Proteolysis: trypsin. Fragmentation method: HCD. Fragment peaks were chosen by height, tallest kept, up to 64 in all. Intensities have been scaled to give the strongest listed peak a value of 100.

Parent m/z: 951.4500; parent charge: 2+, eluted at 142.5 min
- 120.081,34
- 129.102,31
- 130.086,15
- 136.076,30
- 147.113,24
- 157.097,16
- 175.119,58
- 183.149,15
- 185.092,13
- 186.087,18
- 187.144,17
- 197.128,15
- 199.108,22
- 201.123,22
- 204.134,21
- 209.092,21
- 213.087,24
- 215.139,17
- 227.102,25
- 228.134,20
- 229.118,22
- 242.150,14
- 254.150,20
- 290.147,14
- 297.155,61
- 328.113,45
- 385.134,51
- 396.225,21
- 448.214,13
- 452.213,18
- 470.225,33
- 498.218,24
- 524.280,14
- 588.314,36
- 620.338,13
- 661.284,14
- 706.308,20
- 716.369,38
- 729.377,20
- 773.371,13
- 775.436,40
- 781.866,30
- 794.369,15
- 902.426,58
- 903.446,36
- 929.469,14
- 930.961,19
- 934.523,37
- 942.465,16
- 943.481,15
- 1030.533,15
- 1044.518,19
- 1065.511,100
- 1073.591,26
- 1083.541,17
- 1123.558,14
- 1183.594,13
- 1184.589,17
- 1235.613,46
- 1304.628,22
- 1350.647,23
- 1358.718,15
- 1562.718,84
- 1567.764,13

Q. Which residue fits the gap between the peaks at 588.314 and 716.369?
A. With a residue mass of 128.059, glutamine (Q) matches the gap of 128.055.

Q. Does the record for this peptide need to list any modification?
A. Negative.

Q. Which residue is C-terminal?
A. The residue is arginine (R).

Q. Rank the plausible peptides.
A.
1) EPIPDDGIYWQANLDR, 99%

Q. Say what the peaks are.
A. 136.076 imm. Y, 175.119 y1, 199.108 a2, 209.092 b2-H2O, 227.102 b2, 290.147 y2, 328.113 PDD internal, 385.134 PDDG internal, 498.218 PDDGI internal, 588.314 y5, 661.284 PDDGIY internal, 706.308 b7-H2O, 716.369 y6, 781.866 y13(2+), 1065.511 y8, 1235.613 y10, 1350.647 y11, 1562.718 y13

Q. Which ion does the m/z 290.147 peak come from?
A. For m/z 290.147, the assignment is y2: the last 2 residues (DR), charge 1+.